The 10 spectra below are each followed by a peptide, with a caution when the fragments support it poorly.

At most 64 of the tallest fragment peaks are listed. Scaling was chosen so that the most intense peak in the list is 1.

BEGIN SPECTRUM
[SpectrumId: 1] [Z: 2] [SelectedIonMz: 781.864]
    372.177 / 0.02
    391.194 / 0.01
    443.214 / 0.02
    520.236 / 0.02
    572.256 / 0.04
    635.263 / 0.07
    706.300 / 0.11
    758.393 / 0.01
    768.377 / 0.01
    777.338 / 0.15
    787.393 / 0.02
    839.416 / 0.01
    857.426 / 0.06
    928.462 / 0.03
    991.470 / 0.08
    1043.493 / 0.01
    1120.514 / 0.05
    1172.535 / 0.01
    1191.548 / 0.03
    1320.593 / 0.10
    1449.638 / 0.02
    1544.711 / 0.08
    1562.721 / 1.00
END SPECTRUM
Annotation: b(3) (372.177) | y(3) (391.194) | b(4) (443.214) | y(4) (520.236) | b(5) (572.256) | y(5) (635.263) | y(6) (706.300) | b(6)-H2O (768.377) | y(7) (777.338) | b(7)-H2O (839.416) | b(7) (857.426) | b(8) (928.462) | y(8) (991.470) | b(9) (1043.493) | y(9) (1120.514) | b(10) (1172.535) | y(10) (1191.548) | y(11) (1320.593) | y(12) (1449.638) | p (1562.721)
Putative peptide: LEEAEK[hydroxyisobutyryl]AADESER (very likely)
Modifications: hydroxyisobutyrylation on K6
Formula: C63H103N17O29
Explained intensity: 94%
Backbone bonds with an ion: 10 of 12

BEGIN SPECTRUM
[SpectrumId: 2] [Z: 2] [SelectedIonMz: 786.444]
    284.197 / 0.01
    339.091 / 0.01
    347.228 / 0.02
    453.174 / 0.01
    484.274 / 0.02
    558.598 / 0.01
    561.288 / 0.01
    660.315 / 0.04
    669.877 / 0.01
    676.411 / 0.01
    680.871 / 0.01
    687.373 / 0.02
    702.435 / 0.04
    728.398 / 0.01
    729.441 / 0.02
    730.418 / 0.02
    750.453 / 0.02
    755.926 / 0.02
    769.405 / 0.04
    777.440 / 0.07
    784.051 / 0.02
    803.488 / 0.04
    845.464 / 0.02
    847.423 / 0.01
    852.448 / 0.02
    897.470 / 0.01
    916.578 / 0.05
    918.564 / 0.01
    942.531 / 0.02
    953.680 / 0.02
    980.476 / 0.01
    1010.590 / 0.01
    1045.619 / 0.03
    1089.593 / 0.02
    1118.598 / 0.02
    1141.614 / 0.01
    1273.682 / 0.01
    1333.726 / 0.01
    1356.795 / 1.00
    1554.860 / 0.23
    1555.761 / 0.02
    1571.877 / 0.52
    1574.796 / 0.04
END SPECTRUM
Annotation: y(3) (347.228) | b(11)++ (669.877) | y(6) (702.435) | y(12)++ (729.441) | b(6) (769.405) | p-H2O++ (777.440) | y(7) (803.488) | b(7)-H2O (852.448) | y(8) (916.578) | y(9) (1045.619) | y(11) (1356.795) | p (1571.877)
Putative peptide: NTPK[hydroxyisobutyryl]ELTELLLSK (very likely)
Modifications: hydroxyisobutyrylation on K4
Formula: C70H122N16O24
Explained intensity: 72%
Backbone bonds with an ion: 8 of 12

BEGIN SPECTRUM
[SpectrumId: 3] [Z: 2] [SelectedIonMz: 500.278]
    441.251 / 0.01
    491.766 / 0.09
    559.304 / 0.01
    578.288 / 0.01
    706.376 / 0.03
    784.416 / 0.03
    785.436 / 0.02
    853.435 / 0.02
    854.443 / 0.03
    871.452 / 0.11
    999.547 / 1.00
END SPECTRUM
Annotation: y(3) (441.251) | p-NH3++ (491.766) | b(4) (559.304) | b(5) (706.376) | y(5) (784.416) | b(6) (853.435) | y(6)-NH3 (854.443) | y(6) (871.452) | p (999.547)
Putative peptide: KSEK[hydroxyisobutyryl]FFK (likely); alternatively KITTDFFK (long shot)
The evidence is split between these peptides.

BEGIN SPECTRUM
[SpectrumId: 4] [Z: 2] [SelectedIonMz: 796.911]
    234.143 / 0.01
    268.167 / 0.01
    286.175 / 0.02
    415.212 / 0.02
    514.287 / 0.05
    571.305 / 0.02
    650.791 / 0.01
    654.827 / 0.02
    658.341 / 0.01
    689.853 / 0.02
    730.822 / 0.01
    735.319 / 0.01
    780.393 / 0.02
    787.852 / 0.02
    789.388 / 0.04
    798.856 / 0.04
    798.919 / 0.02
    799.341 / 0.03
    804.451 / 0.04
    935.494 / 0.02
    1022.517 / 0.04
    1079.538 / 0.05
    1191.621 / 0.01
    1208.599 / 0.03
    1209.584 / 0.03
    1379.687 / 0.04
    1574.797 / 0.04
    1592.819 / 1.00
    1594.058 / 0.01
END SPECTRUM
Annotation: y(2) (234.143) | b(3)-H2O (268.167) | b(3) (286.175) | b(5) (514.287) | b(6) (571.305) | b(7) (658.341) | y(12)++ (689.853) | b(8) (789.388) | y(6) (804.451) | y(7) (935.494) | y(8) (1022.517) | y(9) (1079.538) | y(10) (1208.599) | p (1592.819)
Putative peptide: LTAVEGSMK[hydroxyisobutyryl]ENISK (very likely)
Modifications: hydroxyisobutyrylation on K9
Formula: C67H117N17O25S
Explained intensity: 81%
Backbone bonds with an ion: 8 of 13

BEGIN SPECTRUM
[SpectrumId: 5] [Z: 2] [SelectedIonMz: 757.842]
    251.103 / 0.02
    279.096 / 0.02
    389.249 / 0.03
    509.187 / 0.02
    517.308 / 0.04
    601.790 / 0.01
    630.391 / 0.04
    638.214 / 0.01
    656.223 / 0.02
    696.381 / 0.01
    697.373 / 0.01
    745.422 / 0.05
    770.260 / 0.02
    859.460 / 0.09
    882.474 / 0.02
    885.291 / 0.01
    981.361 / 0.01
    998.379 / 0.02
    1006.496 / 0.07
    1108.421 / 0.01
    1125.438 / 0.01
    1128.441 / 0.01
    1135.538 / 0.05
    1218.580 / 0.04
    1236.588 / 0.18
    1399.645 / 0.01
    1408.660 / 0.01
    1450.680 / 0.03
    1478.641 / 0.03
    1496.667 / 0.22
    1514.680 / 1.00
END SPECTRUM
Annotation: a(2) (251.103) | b(2) (279.096) | y(2) (389.249) | b(4) (509.187) | y(3) (517.308) | y(4) (630.391) | b(5)-H2O (638.214) | b(5) (656.223) | y(5) (745.422) | b(6) (770.260) | y(6) (859.460) | b(7) (885.291) | b(8) (998.379) | y(7) (1006.496) | b(9)-H2O (1108.421) | y(8) (1135.538) | y(9)-H2O (1218.580) | y(9) (1236.588) | y(10) (1399.645) | p (1514.680)
Putative peptide: DYTEM[Oxidation]NDLQK[hydroxyisobutyryl]R (very likely)
Modifications: oxidation on M5 and hydroxyisobutyrylation on K10
Formula: C62H99N17O25S
Explained intensity: 82%
Backbone bonds with an ion: 9 of 10

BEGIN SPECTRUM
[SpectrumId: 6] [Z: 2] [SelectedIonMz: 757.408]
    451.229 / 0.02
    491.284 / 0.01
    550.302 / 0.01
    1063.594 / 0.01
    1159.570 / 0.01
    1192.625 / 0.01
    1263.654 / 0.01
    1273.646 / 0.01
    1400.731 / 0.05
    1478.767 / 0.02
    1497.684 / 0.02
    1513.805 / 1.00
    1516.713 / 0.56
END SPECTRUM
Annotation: b(4) (451.229) | b(5) (550.302) | y(8) (1063.594) | y(9) (1192.625) | y(10) (1263.654) | y(11) (1400.731) | p (1513.805)
Putative peptide: IHAEVQLK[hydroxyisobutyryl]NYGR (long shot)

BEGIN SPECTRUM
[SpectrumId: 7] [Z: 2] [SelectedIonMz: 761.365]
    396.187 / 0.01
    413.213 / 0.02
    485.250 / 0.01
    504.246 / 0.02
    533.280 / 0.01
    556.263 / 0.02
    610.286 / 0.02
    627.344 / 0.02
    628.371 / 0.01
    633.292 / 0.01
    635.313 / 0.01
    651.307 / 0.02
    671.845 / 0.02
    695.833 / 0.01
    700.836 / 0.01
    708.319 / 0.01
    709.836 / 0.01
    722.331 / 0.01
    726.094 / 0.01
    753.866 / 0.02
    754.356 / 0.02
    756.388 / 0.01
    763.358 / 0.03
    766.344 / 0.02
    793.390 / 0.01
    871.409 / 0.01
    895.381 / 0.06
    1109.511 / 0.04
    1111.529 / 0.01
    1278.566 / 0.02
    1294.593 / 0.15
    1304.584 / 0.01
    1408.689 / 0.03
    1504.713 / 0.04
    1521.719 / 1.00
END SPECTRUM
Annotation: b(4)-NH3 (396.187) | b(4) (413.213) | y(4) (504.246) | y(9)-H2O++ (610.286) | b(5) (627.344) | y(5)-H2O (633.292) | y(5) (651.307) | y(11)-NH3++ (695.833) | b(6) (756.388) | y(6) (766.344) | b(7) (871.409) | y(7) (895.381) | y(8) (1109.511) | y(10) (1294.593) | p (1521.719)
Putative peptide: NIGQK[hydroxyisobutyryl]EDFEEAR (very likely)
Modifications: hydroxyisobutyrylation on K5
Formula: C64H100N18O25
Explained intensity: 81%
Backbone bonds with an ion: 6 of 11

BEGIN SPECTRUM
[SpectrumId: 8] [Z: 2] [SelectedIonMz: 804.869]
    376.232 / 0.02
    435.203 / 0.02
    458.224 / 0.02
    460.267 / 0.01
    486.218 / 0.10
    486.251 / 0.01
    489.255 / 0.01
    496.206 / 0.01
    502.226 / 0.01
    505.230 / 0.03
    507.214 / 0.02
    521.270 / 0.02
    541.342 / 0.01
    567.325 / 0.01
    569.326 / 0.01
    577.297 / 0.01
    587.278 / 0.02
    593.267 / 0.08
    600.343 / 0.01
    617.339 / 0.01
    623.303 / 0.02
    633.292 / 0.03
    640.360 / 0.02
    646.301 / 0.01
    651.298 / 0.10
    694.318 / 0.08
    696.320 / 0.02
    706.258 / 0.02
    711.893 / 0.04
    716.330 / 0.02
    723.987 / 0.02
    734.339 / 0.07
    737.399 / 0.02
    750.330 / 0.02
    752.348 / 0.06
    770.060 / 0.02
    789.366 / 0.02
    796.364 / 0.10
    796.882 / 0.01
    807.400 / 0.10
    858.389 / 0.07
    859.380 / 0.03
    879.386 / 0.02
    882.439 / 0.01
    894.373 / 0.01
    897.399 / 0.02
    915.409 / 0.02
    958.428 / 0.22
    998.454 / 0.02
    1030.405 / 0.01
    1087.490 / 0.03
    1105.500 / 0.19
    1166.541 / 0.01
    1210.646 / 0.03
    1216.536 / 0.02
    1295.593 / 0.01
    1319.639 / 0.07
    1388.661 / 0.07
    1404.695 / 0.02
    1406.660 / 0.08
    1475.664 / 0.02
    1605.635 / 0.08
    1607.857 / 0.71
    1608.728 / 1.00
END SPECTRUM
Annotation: y(3) (435.203) | b(4)-H2O (486.218) | y(5) (593.267) | a(5) (623.303) | b(5)-H2O (633.292) | b(5) (651.298) | y(6) (694.318) | b(6)-H2O (734.339) | b(6) (752.348) | b(7)-H2O (897.399) | b(7) (915.409) | y(8) (958.428) | b(8)-H2O (998.454) | y(9)-H2O (1087.490) | y(9) (1105.500) | y(10) (1319.639) | y(11)-H2O (1388.661) | y(11) (1406.660) | p (1608.728)
Putative peptide: SDSK[hydroxyisobutyryl]FTYTGTEMR (very likely)
Modifications: hydroxyisobutyrylation on K4
Formula: C68H105N17O26S
Explained intensity: 56%
Backbone bonds with an ion: 8 of 12

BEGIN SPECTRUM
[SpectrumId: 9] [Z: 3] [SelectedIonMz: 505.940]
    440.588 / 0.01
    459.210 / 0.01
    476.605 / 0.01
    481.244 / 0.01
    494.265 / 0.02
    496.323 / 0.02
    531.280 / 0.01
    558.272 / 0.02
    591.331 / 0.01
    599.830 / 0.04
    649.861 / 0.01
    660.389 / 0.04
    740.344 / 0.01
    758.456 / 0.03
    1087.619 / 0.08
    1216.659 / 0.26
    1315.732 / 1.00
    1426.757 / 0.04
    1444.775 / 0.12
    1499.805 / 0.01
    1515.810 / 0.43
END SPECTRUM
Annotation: internal-EDK[hydroxyisobutyryl] (459.210) | y(4) (496.323) | y(9)-H2O++ (599.830) | y(10)-NH3++ (649.861) | b(6)-H2O (740.344) | y(6) (758.456) | y(8) (1087.619) | y(9) (1216.659) | y(10) (1315.732) | y(11)-H2O (1426.757) | y(11) (1444.775) | p (1515.810)
Putative peptide: AEVEDK[hydroxyisobutyryl]VYVHLK (very likely)
Modifications: hydroxyisobutyrylation on K6
Formula: C69H110N16O22
Explained intensity: 93%
Backbone bonds with an ion: 6 of 11

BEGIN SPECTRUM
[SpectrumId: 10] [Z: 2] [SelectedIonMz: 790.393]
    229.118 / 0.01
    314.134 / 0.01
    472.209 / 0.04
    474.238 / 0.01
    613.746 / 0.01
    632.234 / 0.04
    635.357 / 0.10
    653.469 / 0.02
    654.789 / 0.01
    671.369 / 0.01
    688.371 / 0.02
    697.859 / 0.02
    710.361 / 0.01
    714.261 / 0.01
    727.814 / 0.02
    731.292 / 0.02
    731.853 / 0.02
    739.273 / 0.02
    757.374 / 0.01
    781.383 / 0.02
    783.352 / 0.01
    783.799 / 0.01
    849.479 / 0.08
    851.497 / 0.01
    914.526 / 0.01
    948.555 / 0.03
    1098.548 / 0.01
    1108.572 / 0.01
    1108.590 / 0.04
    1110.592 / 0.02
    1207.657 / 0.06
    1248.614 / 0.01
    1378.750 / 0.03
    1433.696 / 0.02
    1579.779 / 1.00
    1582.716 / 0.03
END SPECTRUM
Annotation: b(5) (472.209) | internal-C[Carbamidomethyl]VK[hydroxyisobutyryl] (474.238) | b(6) (632.234) | y(6) (635.357) | y(12)-H2O++ (688.371) | b(7) (731.292) | p-H2O++ (781.383) | y(7) (849.479) | y(8) (948.555) | y(9) (1108.590) | y(10) (1207.657) | b(13) (1433.696) | p (1579.779)
Putative peptide: GEGEVC[Carbamidomethyl]VK[hydroxyisobutyryl]GANVFK (toss-up)

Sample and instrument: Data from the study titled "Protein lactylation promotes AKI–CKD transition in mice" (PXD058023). The sample material stems from Mus musculus. Peptides were produced with trypsin as the protease. The instrument in this experiment was timsTOF Pro. Fragments with a clear isotope pattern were recalculated as singly charged ions.